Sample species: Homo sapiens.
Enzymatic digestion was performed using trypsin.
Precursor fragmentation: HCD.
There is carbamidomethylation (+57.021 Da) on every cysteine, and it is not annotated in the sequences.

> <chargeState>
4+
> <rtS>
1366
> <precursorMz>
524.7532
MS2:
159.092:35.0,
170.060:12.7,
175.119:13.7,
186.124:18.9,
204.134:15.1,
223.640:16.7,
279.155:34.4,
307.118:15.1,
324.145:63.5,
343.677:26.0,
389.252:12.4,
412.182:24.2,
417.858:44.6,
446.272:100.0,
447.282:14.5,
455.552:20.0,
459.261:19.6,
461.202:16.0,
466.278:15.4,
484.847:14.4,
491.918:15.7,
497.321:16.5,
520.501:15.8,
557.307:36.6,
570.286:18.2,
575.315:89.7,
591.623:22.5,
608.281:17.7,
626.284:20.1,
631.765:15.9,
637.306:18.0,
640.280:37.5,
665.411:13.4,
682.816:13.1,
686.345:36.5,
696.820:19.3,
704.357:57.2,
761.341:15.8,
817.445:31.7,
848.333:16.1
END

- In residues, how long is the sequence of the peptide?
  Number of residues: 18.

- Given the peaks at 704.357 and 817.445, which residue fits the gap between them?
  The interval measures 113.088 and matches leucine or isoleucine (L/I), residue mass 113.084.

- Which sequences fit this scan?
  WHHEEEKM(+15.99)GVLEEGGKGK
Confidence: very high, 99%
Could also be: -

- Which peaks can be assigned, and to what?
  immonium W (159.09) | y2-H2O (186.12) | y2 (204.13) | y5(2+) (223.64) | y6-H2O(2+) (279.16) | b2 (324.15) | y7-H2O(2+) (343.68) | y4 (389.25) | y5 (446.27) | b3 (461.20) | precursor-NH3(4+) (520.50) | y6-H2O (557.31) | y6 (575.32) | y16(3+) (591.62) | b10-NH3(2+) (631.77) | y17(3+) (637.31) | b10(2+) (640.28) | y7-H2O (686.35) | b11(2+) (696.82) | y7 (704.36) | b12(2+) (761.34) | y8 (817.45) | b6 (848.33)

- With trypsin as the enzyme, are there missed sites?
  Number missed: 2, directly after K7 and K16.

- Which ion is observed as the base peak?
  m/z 446.272 = y5; the last 5 residues (GGKGK), charge 1+.

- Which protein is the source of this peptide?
  G patch domain-containing protein 4 (GPATCH4, Q5T3I0), residues 296 to 313.